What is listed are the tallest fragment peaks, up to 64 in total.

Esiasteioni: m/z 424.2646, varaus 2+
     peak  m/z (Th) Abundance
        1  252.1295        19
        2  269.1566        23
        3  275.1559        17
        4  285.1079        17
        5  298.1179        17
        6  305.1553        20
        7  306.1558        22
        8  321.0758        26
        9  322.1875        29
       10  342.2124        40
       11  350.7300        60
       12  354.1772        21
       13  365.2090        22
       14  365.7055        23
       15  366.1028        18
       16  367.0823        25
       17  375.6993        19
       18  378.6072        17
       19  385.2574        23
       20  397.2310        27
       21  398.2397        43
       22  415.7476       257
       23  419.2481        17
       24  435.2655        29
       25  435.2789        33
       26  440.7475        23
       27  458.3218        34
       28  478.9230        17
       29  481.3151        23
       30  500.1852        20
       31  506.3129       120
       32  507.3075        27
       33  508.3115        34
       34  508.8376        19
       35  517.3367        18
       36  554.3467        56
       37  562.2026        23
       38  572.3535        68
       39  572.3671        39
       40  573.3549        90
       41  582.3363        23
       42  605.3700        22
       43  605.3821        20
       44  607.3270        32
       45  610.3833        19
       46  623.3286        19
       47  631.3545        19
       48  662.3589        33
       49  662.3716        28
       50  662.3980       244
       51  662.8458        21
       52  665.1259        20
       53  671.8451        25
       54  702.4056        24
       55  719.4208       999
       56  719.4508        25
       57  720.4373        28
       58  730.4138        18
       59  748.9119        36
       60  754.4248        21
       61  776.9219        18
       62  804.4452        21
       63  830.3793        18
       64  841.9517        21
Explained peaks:
m/z 322.1875: y2
m/z 435.2655: y3
m/z 506.3129: y4
m/z 605.3821: y5
m/z 662.3980: y6
m/z 719.4208: y7
m/z 342.2124: b4
m/z 305.1553: y2-NH3
m/z 702.4056: y7-NH3
m/z 415.7476: parent-NH3++
Call: KGGVAIRF
Chance of being right: 99%
Mods: none
Molecular formula: C39H66N12O9
Calculated monoisotopic mass: 846.5076 Da
Precursor mass error: +8.3 ppm
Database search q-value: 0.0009
Protein: Type II inositol 1,4,5-trisphosphate 5-phosphatase (Inpp5b, Q8K337)
Residues: 460-467
Precursor neutral mass: 846.515 Da

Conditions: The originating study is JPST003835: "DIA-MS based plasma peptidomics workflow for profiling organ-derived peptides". Species: Mus musculus. Recorded for this sample: material: plasma; extract: endogenous peptide extract. The experiment did not involve protease digestion of the sample. For these measurements the instrument was timsTOF HT.